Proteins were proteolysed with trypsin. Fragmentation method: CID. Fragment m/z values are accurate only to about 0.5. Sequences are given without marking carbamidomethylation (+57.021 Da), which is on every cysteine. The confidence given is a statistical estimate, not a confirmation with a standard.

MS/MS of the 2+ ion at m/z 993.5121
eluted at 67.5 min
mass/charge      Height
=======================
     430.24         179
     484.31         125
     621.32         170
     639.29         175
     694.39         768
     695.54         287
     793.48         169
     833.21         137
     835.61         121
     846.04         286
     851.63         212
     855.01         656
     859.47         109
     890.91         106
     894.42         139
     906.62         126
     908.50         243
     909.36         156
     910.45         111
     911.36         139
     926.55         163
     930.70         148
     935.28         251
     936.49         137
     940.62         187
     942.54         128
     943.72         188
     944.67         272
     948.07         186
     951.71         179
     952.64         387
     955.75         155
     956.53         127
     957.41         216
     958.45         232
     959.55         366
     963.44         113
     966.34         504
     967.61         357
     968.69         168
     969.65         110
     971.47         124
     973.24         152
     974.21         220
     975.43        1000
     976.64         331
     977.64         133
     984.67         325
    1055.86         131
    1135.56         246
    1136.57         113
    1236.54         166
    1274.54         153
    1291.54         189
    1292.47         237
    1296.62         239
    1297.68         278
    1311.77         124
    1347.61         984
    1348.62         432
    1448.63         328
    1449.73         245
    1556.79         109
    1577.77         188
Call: VPVLETPDGAVFESN(+0.98)AIAR
Reliability: 0.75
Could also be: n/a
Fragment annotation:
430.24  y4
621.32  b6-H2O
639.29  b6
846.04  y16^2
908.50  b9 or y8
984.67  precursor-H2O^2
1135.56  y11
1136.57  y11 iso1
1347.61  y13
1348.62  y13 iso1
1448.63  y14
1449.73  y14 iso1
1556.79  b15
1577.77  y15